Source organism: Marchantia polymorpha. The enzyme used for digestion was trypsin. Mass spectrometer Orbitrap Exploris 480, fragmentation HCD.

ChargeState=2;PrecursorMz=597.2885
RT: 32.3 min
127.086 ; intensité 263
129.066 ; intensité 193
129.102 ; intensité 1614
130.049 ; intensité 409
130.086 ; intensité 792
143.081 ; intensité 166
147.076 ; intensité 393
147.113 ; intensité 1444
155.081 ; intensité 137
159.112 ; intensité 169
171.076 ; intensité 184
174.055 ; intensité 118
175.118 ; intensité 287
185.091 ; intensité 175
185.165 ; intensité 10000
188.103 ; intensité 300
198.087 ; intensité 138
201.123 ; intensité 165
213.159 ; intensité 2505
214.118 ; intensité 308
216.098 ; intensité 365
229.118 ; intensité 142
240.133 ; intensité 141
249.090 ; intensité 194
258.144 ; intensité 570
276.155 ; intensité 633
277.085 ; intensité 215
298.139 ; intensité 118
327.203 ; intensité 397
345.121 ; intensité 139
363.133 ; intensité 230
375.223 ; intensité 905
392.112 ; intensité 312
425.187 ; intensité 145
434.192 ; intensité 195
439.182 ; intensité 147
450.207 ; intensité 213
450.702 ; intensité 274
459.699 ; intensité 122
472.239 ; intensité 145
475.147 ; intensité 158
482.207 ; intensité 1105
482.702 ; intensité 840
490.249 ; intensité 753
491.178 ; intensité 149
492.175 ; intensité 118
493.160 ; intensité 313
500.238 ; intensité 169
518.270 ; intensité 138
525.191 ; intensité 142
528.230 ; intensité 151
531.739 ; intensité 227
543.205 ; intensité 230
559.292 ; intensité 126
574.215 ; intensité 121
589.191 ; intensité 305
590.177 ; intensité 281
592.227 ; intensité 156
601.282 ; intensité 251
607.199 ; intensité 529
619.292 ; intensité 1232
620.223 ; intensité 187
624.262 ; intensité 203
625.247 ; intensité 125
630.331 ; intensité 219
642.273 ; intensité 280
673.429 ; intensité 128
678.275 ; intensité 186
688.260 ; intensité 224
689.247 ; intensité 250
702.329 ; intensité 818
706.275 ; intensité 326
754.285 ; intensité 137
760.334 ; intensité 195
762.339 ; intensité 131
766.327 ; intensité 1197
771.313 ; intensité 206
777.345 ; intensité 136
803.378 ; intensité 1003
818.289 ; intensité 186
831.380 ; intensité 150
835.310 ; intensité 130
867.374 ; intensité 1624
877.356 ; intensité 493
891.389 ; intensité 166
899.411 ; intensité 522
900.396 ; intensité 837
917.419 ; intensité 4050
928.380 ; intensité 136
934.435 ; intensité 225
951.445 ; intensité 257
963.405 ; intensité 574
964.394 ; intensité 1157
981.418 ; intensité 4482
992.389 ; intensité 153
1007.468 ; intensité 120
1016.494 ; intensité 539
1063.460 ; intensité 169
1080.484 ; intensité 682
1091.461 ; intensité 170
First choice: LVNTM(ox)EDVEK (0.99)
Chemical formula: C49H84N12O20S
Monoisotopic mass: 1192.5646 Da
Error: -1.8 ppm
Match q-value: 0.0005
From protein: inorganic diphosphatase (AXG93_2210s1200, A0A176VZA4)
Position in protein: 674-683
Species: Marchantia polymorpha
Measured neutral mass: 1192.562 Da
Ions assigned: 147.113 y1 | 276.155 y2 | 375.223 y3 | 490.249 y4 | 619.292 y5 | 766.327 y6 | 867.374 y7 | 434.192 y7²⁺ | 981.418 y8 | 1080.484 y9 | 213.159 b2 | 327.203 b3 | 129.102 y1-H2O | 130.086 y1-NH3 | 258.144 y2-H2O | 472.239 y4-H2O | 601.282 y5-H2O | 702.329 y6-CH4SO | 803.378 y7-CH4SO | 425.187 y7-H2O²⁺ | 917.419 y8-CH4SO | 963.405 y8-H2O | 964.394 y8-NH3 | 482.207 y8-H2O²⁺ | 482.702 y8-NH3²⁺ | 1016.494 y9-CH4SO | 1063.460 y9-NH3 | 531.739 y9-H2O²⁺ | 185.165 a2 | 188.103 internal NT-CO | 198.087 internal NT-H2O | 201.123 internal VE-CO | 214.118 internal VN | 216.098 internal NT | 229.118 internal VE | 249.090 internal TM(ox) | 277.085 internal M(ox)E | 345.121 internal NTM(ox)-H2O | 363.133 internal NTM(ox) | 392.112 internal M(ox)ED | 491.178 internal M(ox)EDV | 492.175 internal NTM(ox)E | 493.160 internal TM(ox)ED